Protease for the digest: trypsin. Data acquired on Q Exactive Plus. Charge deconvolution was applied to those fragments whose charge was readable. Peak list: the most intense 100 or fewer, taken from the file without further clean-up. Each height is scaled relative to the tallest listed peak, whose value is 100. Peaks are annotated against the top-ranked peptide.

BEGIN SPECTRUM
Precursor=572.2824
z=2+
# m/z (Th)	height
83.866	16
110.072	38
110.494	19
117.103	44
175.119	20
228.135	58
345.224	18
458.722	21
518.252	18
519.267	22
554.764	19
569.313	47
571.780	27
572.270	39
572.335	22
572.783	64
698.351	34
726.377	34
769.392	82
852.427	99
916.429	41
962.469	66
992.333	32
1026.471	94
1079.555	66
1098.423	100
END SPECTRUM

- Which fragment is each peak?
  175.12 is y1, 345.22 is y3, 569.31 is y5, 698.35 is y6, 769.39 is y7, 916.43 is y8, 458.72 is y8++, 228.14 is b2, 852.43 is y8-CH4SO, 1026.47 is y9-H2O, 110.07 is imm H

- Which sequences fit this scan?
  VQM[Oxidation]AEHSGLR
Probability: 99%